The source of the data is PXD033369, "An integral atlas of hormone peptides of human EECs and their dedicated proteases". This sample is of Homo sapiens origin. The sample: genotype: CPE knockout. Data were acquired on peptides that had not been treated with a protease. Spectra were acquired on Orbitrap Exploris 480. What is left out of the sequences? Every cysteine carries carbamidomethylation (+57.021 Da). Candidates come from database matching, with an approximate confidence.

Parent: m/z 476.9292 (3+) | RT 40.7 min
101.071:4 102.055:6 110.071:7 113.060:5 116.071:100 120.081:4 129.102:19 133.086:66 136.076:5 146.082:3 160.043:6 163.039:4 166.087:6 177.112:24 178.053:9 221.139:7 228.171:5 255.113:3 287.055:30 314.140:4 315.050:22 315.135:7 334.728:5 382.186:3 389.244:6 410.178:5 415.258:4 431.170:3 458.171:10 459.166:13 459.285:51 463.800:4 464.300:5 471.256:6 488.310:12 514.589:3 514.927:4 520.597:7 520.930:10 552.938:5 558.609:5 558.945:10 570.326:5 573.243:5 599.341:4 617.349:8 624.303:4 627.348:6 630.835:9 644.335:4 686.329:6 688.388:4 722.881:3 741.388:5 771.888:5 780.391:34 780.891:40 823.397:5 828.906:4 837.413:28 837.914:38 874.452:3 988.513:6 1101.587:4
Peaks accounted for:
- 389.244: y3
- 488.310: y4
- 617.349: y5
- 688.388: y6
- 471.256: b5
- 570.326: b6
- 627.348: b7
- 741.388: b8
- 599.341: y5-18
- 102.055: E immonium
Shortlist:
  GGKLDVGNAEVKLE	0.90
Modified residues: none | Molecular formula: C61H105N17O22 | Intensity explained: 8% | Cleavages seen: 7 of 13 | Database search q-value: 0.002 | Precursor neutral mass: 1427.766 Da